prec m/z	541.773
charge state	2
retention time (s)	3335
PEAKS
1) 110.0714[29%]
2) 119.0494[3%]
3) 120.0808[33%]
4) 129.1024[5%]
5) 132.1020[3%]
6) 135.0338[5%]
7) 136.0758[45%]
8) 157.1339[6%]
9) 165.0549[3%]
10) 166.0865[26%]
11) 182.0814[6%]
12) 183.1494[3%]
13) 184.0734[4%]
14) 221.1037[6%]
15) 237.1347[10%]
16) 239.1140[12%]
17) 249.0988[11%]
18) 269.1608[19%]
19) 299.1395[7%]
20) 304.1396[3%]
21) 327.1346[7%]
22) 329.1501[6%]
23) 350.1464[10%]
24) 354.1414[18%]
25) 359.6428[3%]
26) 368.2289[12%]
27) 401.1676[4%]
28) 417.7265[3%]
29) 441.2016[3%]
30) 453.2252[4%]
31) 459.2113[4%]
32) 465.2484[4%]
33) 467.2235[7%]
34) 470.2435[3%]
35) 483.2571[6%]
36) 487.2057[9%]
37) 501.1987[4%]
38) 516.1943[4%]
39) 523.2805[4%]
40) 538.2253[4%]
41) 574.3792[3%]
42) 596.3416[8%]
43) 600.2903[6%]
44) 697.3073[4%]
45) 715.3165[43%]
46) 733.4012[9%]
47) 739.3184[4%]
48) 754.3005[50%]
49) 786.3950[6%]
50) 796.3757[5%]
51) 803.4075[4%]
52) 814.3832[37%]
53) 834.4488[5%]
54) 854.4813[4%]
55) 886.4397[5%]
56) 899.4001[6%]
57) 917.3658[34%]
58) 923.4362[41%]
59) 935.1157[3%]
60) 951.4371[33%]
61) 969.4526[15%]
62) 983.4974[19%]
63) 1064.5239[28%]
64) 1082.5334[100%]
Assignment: (pyro)-QHTHIDVHI, secure
Mods: cyclisation to pyroglutamate on the N-terminus; Explained intensity: 45%; Cleavages seen: 7 of 8; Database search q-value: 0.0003; Protein match: Transmembrane protein 176A (TMEM176A, Q96HP8)
Explained peaks: 110.0714 = H immonium, 132.1020 = y1, 221.1037 = a2, 249.0988 = b2, 269.1608 = y2, 350.1464 = b3, 368.2289 = y3, 417.7265 = y7²⁺, 459.2113 = a4, 465.2484 = y4-H2O, 467.2235 = b8-H2O²⁺, 483.2571 = y4, 487.2057 = b4, 596.3416 = y5, 600.2903 = b5, 697.3073 = b6-H2O, 715.3165 = b6, 733.4012 = y6, 786.3950 = a7, 796.3757 = b7-H2O, 814.3832 = b7, 834.4488 = y7, 951.4371 = b8, 1082.5334 = prec
Looks chimeric with: THDPSTDYF [z=2] - 166.0865 = y1, 239.1140 = b2, 329.1501 = y2, 354.1414 = b3, 538.2253 = b5, 754.3005 = b7, 917.3658 = b8

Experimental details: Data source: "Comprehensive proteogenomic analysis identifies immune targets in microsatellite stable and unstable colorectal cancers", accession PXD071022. The sample derives from Homo sapiens. Recorded for this sample: material: primary tumor tissue (colon); clinical group: colorectal adenocarcinoma; extract: HLA class I peptides (W6/32 immunoprecipitation). Digestion enzyme: none used. Recorded on Orbitrap Ascend.